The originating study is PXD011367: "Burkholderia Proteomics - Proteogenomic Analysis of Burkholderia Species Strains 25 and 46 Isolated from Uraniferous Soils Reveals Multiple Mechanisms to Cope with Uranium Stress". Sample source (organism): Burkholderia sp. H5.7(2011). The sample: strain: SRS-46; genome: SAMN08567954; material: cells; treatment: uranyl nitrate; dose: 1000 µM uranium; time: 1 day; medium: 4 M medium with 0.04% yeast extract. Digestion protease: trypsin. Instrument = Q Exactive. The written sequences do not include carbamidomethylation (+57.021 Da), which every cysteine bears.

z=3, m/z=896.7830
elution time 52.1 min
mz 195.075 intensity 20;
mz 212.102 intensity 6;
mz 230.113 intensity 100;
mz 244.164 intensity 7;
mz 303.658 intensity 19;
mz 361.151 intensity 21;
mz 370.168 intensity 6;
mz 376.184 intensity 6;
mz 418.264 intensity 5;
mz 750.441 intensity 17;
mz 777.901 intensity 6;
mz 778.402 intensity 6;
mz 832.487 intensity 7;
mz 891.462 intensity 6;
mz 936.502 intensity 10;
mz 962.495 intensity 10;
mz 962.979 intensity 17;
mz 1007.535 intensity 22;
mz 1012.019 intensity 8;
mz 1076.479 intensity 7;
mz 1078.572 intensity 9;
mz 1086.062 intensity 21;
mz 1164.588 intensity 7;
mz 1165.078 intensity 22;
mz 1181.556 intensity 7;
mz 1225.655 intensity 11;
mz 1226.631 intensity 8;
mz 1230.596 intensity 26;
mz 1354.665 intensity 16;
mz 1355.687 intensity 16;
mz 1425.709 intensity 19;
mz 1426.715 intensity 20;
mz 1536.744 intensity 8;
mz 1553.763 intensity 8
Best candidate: TQMSAFVELQQAEFAAADKGFTAVK, probability 0.90
Matched intensity: 60%
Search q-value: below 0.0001
Order not fixed by the main ion series: T1-Q2, S4-F6, E8-Q10, A17-D18, K19-F21, T22-K25
Explained peaks:
y4+: 418.26
y7+: 750.44
y9+: 936.50
y10+: 1007.54
y11+: 1078.57
y12+: 1225.66
y13+: 1354.67
y14+: 1425.71
y15+: 1553.76
y18++: 962.50
y19++: 1012.02
y22++: 1164.59
b2+: 230.11
b3+: 361.15
y15-NH3+: 1536.74
b2-H2O+: 212.10
internal-FVE: 376.18
y14+ iso1: 1426.72